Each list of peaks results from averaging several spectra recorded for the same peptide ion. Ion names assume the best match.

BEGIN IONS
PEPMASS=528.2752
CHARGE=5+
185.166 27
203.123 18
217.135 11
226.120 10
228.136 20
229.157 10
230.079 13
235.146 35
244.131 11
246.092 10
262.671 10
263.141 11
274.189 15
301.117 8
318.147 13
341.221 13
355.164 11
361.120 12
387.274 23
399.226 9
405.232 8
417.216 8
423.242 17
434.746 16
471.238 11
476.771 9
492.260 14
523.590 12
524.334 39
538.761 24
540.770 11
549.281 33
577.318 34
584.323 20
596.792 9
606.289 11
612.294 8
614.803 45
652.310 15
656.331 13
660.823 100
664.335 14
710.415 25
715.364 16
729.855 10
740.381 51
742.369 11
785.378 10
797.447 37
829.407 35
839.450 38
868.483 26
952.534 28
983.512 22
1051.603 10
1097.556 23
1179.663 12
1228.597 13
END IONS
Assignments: 740.38 = b(6) | 614.80 = y(10)²⁺ | 524.33 = y(4) | 839.45 = b(7) | 797.45 = y(6) | 235.15 = YV-CO internal | 577.32 = b(5) | 549.28 = y(9)²⁺ | 952.53 = b(8) | 868.48 = y(7) | 710.42 = y(5) | 387.27 = y(3) | 1097.56 = y(9) | 983.51 = y(8) | 228.14 = VQ internal | 423.24 = b(3) | 434.75 = y(7)²⁺ | 274.19 = y(2) | 664.34 = y(11)²⁺ | 492.26 = y(8)²⁺ | 318.15 = PGY internal | 1228.60 = y(10) | 341.22 = LVQ internal | 230.08 = ND internal | 1179.66 = b(10) | 361.12 = MND internal | 263.14 = YV internal | 540.77 = y(9)-NH3²⁺ | 606.29 = y(10)-NH3²⁺ | 785.38 = y(13)-NH3²⁺ | 246.09 = MN internal | 1051.60 = b(9) | 729.86 = y(12)²⁺ | 262.67 = y(4)²⁺ | 399.23 = y(6)²⁺ | 476.77 = b(8)²⁺ | 405.23 = b(3)-H2O | 417.22 = PGYV internal | 301.12 = NDA internal
Proposed sequence: KFFPGYVLVQMVMNDASWHLVR
Conf.: firm, 99%
Mods: none; Calculated mass: 2636.3396 Da; Species: Escherichia coli

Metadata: Taxon: Escherichia coli. Spectra were acquired by HCD fragmentation.